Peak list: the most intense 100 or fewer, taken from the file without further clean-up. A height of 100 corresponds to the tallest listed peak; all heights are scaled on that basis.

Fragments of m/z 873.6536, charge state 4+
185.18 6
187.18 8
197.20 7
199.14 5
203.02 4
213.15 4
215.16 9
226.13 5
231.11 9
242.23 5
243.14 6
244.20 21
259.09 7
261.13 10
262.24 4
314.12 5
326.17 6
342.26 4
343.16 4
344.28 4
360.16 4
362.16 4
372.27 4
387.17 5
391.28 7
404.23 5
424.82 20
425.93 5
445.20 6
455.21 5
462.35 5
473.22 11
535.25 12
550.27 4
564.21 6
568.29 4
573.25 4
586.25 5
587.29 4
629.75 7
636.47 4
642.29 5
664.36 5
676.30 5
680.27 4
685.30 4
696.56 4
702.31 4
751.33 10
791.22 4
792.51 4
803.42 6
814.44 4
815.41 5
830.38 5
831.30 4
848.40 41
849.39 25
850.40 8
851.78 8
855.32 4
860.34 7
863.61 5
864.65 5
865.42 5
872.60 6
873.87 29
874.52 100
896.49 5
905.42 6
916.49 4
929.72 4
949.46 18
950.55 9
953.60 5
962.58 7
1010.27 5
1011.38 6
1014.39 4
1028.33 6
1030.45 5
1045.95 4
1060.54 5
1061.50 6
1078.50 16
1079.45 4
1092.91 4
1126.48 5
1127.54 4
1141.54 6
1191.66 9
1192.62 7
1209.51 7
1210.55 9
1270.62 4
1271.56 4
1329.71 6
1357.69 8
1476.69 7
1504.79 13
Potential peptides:
1. LTEELQTVENGYHDNPTLEVMETPSEMQEK: 99%
Modified residues: none | Calculated mass: 3490.5756 Da | Intensity explained: 32% | Cleavages seen: 12 of 29 | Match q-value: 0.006 | Protein: Podocalyxin (Podxl, Q9R0M4) | Residues: 441-470 | Neutral mass: 3490.585 Da | Order taken from the database: L1-T2, Q6-T7, V8-V20, Q28-K30
What each peak is:
y3	404.23
y4	535.25
y5	664.36
y6	751.33
y7	848.40
y7++	424.82
y8	949.46
y9	1078.50
y10	1209.51
b2	215.16
b4	473.22
b5	586.25
b7	815.41
y3-NH3	387.17
y7-H2O	830.38
y9-NH3	1061.50
b3-H2O	326.17
b4-H2O	455.21
b5-H2O	568.29
b8-H2O	896.49
b17-H2O++	962.58
a2	187.18
a4	445.20
y7 13C	849.39
y8 13C	950.55
y9 13C	1079.45

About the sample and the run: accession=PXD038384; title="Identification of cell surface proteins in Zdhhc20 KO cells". The sample was obtained from Mus musculus. Sample conditions: material: pancreatic cancer cells; genotype: wild type (parental); extract: cell surface biotinylation enrichment. The digesting enzyme was trypsin. Measured on Orbitrap Fusion Lumos (HCD). Fragments were measured at unit resolution, so match them within 0.5 m/z.